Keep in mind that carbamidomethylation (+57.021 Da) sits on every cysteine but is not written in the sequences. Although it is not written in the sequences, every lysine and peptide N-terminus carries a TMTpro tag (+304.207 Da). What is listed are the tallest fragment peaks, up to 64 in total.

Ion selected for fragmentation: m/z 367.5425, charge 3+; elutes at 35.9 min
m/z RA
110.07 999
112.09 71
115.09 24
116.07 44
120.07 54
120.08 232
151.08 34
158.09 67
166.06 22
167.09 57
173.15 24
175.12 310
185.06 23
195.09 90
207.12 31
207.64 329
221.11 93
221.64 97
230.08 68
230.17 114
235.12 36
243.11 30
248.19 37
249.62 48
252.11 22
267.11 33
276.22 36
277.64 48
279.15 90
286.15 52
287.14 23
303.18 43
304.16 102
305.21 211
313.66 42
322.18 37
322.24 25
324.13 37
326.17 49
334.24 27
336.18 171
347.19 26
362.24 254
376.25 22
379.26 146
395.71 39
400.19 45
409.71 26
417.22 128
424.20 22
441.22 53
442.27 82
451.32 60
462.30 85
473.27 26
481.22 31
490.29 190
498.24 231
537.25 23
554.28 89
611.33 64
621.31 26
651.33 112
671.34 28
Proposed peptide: GQLGHER - 99%
Modified residues: only the fixed ones; Precursor mass error: -0.2 ppm; Backbone bonds with an ion: 6 of 6; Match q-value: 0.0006; Source protein: Probable E3 ubiquitin-protein ligase HERC3 (HERC3, Q15034); Taxon: Homo sapiens; Observed mass: 1099.606 Da
Labelled peaks: 175.12 y1 +R, 304.16 y2 +E, 441.22 y3 +H, 221.11 y3(2+), 498.24 y4 +G, 249.62 y4(2+), 611.33 y5 +L, 362.24 b1 +G, 490.29 b2 +Q, 158.09 y1-17, 286.15 y2-18, 287.14 y2-17, 424.20 y3-17, 481.22 y4-17, 473.27 b2-17, 334.24 a1, 462.30 a2, 167.09 int(GH-28), 195.09 int(GH), 267.11 int(HE), 324.13 int(GHE), 110.07 immonium H, 112.09 immonium R-17, 305.21 cleaved tag
Another precursor seems to contribute: HDNFPHNQR (4+, m/z 367.94): 303.18 y2, 417.22 y3, 554.28 y4, 651.33 y5, 671.34 b3

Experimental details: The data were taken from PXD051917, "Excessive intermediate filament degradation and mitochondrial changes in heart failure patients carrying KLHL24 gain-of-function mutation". Organism(s): Homo sapiens. Protein cleavage by trypsin. Acquired on Orbitrap Exploris 480 with HCD.